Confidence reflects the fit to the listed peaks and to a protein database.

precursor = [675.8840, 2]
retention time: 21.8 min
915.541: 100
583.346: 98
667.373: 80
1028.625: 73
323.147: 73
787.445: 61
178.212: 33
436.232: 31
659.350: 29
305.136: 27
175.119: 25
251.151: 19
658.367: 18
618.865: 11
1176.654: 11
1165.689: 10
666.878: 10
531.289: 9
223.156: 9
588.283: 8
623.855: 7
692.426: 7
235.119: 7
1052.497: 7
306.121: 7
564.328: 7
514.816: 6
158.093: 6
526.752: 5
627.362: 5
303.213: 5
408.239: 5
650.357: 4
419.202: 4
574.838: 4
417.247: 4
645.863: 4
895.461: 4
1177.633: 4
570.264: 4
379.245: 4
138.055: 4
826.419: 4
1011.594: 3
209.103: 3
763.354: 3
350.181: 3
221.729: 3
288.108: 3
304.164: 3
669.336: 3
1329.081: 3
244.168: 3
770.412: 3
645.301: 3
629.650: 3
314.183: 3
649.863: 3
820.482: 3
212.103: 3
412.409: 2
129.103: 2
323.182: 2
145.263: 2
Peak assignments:
m/z 175.119: y1 +R
m/z 304.164: y2 +E
m/z 417.247: y3 +L
m/z 531.289: y4 +N
m/z 659.350: y5 +Q
m/z 787.445: y6 +K
m/z 915.541: y7 +K
m/z 1028.625: y8 +L
m/z 514.816: y8^2
m/z 1165.689: y9 +H
m/z 583.346: y9^2
m/z 618.865: y10^2 +A
m/z 323.147: b3 +NAH
m/z 436.232: b4 +L
m/z 564.328: b5 +K
m/z 692.426: b6 +K
m/z 820.482: b7 +Q
m/z 1176.654: b10 +NLE
m/z 770.412: y6-NH3
m/z 1011.594: y8-NH3
m/z 574.838: y9-NH3^2
m/z 305.136: b3-H2O
m/z 306.121: b3-NH3
m/z 419.202: b4-NH3
m/z 158.093: a2
m/z 408.239: a4
m/z 666.878: precursor-H2O^2
m/z 667.373: precursor-NH3^2
m/z 209.103: int(AH)
m/z 223.156: int(HL-CO)
m/z 251.151: int(HL)
m/z 379.245: int(HLK)
Proposed peptides:
#1 NAHLKKQNLER	confident
Molecular formula: C57H99N21O17
Theoretical neutral mass: 1349.7528 Da
Error: +0.5 ppm
Cleavages seen: 10 of 10
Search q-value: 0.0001
From protein: Complement component C9 (C9, F7GRY2)
Protein positions: 488-498
Taxon: Macaca mulatta
Order not shown by the fragments: none

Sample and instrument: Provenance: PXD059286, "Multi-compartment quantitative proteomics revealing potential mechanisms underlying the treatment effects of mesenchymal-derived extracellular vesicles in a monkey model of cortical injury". Taxon: Macaca mulatta. The sample: material: depleted plasma; health: cortical injury of primary motor cortex; time: 14 days after injury (before second infusion). The peptides result from digestion with trypsin. MS2 spectra: HCD, acquired on Orbitrap Fusion Lumos.